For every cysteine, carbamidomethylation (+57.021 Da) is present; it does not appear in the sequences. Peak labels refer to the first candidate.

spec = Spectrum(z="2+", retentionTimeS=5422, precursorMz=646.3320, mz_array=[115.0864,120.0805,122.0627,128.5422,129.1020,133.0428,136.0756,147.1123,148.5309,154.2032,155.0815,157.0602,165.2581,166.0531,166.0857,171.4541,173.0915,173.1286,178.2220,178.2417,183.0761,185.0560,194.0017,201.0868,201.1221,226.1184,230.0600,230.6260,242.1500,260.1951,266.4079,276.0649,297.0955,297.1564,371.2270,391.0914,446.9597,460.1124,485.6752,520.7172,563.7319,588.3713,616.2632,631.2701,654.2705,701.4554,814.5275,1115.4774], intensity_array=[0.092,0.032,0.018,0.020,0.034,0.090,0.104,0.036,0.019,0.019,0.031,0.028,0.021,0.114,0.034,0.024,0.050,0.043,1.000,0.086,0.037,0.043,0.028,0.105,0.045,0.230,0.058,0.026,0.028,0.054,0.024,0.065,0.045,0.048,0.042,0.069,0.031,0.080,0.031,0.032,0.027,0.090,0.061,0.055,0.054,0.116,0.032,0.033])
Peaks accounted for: 701.46 y6; 133.04 a1; 588.37 y5; 460.11 b4-H2O; 391.09 b3; 276.06 b2; 260.20 y2; 371.23 y3-NH3; 147.11 y1; 129.10 y1-H2O
Best candidate: CDDSILSLQLK, 99%
Calculated monoisotopic mass: 1290.6490 Da | Mass error: +0.4 ppm | Intensity explained: 19% | Cleavages seen: 6 of 10 | Observed mass: 1290.649 Da

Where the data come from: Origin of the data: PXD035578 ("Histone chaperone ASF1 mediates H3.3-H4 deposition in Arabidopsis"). Origin (species): Arabidopsis thaliana. Sample details: strain: Col-0; method: IP-MS, 140 min gradient, Orbitrap. The peptides come from proteins digested with trypsin. Fragmented by HCD.